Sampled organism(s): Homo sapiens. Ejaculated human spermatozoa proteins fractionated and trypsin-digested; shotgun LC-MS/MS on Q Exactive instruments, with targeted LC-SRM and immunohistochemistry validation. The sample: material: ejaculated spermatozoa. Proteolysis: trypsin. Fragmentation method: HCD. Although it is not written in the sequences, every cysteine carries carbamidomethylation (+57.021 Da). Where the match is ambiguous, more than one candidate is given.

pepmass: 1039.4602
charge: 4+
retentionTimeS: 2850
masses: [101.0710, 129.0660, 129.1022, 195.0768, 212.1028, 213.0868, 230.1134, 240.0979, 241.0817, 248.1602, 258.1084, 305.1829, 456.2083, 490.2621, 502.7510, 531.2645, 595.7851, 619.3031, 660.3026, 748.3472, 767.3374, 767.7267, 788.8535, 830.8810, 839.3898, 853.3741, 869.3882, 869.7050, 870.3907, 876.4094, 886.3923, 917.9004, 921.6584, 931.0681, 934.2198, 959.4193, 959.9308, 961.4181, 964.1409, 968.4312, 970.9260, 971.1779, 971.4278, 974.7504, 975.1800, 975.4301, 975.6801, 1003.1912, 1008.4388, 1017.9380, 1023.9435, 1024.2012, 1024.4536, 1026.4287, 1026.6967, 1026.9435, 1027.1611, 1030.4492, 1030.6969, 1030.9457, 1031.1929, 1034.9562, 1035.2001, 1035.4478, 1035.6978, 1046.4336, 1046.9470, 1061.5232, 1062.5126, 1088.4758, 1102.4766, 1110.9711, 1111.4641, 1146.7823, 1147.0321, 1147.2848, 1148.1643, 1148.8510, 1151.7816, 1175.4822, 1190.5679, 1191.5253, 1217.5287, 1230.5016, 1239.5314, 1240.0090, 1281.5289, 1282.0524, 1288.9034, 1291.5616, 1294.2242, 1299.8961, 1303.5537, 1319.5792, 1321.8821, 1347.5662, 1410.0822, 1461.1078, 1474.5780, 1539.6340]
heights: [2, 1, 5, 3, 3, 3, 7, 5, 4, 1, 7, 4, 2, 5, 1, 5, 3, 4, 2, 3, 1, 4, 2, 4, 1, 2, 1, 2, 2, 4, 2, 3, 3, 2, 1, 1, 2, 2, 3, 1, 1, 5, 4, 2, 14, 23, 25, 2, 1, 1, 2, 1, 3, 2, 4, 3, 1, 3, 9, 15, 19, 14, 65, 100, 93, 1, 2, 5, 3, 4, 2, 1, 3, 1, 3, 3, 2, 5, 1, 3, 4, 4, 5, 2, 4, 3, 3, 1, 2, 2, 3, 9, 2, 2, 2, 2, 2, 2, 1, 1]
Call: QEPTQEHKQEEGQKQEEQEEEQEEEGKQEEGQGTK 99%
Chemical formula: C166H260N50O75
Theoretical neutral mass: 4153.8068 Da
Error: +1.2 ppm
Share of listed intensity explained: 75%
Cleavages seen: 23 of 34
Organism: Homo sapiens
Neutral mass: 4153.812 Da
Order not shown by the fragments: Q1-E2, P3-T4, Q5-E6, K8-E11, G12-Q13, Q18-E19, Q22-E23, G31-Q32, T34-K35
Matched peaks: 101.0710 [a1]; 129.1022 [y1-H2O]; 230.1134 [a2]; 240.0979 [b2-H2O]; 241.0817 [b2-NH3]; 248.1602 [y2]; 258.1084 [b2]; 305.1829 [y3]; 456.2083 [b4]; 490.2621 [y5]; 502.7510 [y9++]; 531.2645 [y10++]; 595.7851 [y11++]; 619.3031 [y6]; 660.3026 [y12++]; 748.3472 [y7]; 788.8535 [y14++]; 830.8810 [b14-NH3++]; 839.3898 [b14++]; 853.3741 [y15++]; 869.3882 [y22+++]; 876.4094 [y8]; 917.9004 [y16++]; 931.0681 [y24+++]; 959.4193 [b16-NH3++]; 975.1800 [y33++++]; 975.4301 [y33++++ isotope]; 975.6801 [y33++++ 2nd isotope]; 1023.9435 [b17-NH3++]; 1024.4536 [b17-NH3++ isotope]; 1034.9562 [p-H2O++++]; 1035.2001 [p-NH3++++]; 1035.4478 [p-NH3++++ isotope]; 1035.6978 [p-NH3++++ 2nd isotope]; 1046.4336 [y18++]; 1061.5232 [y10]; 1102.4766 [y28+++]; 1110.9711 [y19++]; 1111.4641 [y19++ isotope]; 1148.1643 [y29+++]; 1175.4822 [y20++]; 1190.5679 [y11]; 1230.5016 [y21-H2O++]; 1239.5314 [y21++]; 1281.5289 [b21-NH3++]; 1299.8961 [y33+++]; 1303.5537 [y22++]; 1347.5662 [b11-NH3]; 1410.0822 [b23-NH3++]